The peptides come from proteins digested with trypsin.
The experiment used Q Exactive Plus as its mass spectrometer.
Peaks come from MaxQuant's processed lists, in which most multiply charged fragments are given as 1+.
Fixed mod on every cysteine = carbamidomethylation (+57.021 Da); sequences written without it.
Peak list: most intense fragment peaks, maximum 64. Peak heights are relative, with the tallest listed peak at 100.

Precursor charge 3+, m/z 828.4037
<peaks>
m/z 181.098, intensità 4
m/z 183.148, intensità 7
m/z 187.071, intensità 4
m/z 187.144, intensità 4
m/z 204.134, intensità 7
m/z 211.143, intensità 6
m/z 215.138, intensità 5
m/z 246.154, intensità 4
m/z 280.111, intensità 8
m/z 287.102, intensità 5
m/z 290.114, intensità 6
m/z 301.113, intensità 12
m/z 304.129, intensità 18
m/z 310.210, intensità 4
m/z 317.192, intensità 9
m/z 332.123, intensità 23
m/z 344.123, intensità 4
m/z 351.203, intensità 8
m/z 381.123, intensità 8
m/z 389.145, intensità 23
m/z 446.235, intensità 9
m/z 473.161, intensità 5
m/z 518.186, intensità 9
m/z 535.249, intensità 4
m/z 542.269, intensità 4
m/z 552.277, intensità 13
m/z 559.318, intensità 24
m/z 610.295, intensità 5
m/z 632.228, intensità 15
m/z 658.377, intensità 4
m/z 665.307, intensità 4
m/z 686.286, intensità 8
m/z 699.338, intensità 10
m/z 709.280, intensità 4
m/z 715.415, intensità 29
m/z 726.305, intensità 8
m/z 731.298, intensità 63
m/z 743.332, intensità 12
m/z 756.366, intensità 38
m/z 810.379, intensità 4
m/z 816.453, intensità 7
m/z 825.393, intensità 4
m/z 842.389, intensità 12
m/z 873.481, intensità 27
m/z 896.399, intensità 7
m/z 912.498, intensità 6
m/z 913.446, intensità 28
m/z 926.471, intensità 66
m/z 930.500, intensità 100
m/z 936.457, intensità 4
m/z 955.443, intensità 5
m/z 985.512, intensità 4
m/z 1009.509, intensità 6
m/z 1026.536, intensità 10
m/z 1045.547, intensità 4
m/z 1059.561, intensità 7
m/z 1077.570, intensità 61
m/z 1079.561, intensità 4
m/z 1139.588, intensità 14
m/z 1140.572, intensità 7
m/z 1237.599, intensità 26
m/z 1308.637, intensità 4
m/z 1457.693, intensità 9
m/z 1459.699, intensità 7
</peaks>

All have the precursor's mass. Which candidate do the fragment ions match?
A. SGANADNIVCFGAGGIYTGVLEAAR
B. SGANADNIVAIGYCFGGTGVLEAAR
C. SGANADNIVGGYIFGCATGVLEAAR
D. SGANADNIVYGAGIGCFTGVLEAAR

The peptide is SGANADNIVAIGYCFGGTGVLEAAR (B).

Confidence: almost certain, 99%
Interpreted peaks:
187.071 internal AD
246.154 y2
301.113 internal NAD
317.192 y3
381.123 internal GYC
446.235 y4
559.318 y5
610.295 y12-H2O++
658.377 y6
715.415 y7
726.305 b8-NH3
743.332 b8
816.453 y8
842.389 b9
873.481 y9
896.399 b10-NH3
912.498 y10-H2O
913.446 b10
930.500 y10
1009.509 b11-NH3
1026.536 b11
1059.561 y11-H2O
1077.570 y11
1237.599 y12
1457.693 y14